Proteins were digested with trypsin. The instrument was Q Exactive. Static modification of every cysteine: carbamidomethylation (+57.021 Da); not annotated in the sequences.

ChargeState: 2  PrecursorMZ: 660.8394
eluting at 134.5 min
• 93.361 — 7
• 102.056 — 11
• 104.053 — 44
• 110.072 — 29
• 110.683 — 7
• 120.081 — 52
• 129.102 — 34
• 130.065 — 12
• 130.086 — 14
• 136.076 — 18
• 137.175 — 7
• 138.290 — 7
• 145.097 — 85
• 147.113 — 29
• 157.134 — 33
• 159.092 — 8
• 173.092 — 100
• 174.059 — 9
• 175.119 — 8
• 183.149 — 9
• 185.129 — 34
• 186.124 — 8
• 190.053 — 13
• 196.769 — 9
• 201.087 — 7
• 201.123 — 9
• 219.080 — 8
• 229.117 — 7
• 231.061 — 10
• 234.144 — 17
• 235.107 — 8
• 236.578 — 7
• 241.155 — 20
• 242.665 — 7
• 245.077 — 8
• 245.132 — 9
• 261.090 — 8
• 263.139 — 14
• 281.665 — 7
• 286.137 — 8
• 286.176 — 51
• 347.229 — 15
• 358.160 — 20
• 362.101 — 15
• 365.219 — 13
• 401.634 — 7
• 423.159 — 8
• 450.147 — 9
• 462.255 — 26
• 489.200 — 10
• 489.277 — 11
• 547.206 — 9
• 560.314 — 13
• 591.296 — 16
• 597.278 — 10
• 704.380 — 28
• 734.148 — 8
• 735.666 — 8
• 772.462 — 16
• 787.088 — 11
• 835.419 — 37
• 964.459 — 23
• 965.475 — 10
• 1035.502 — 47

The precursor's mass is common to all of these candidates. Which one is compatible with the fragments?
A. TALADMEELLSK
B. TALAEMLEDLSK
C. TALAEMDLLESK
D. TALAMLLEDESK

Option B: TALAEMLEDLSK. How many b and y ions does each candidate match? 7 for A, 11 for B, 8 for C and 6 for D.

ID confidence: near certain
Matched peaks:
* 173.092 = b2
* 145.097 = a2
* 286.176 = b3
* 1035.502 = y9
* 104.053 = imm M
* 835.419 = y7
* 129.102 = y1-H2O
* 185.129 = int. AL
* 157.134 = int. AL-CO
* 147.113 = y1
* 704.380 = y6
* 462.255 = y4
* 964.459 = y8
* 358.160 = int. LED
* 234.144 = y2
* 591.296 = y5
* 347.229 = y3
* 130.086 = y1-NH3
* 102.056 = imm E
* 489.200 = int. MLED
* 245.132 = int. ML
* 201.123 = int. LS
* 261.090 = int. EM
* 245.077 = int. ED
* 229.117 = int. DL
* 201.087 = int. AE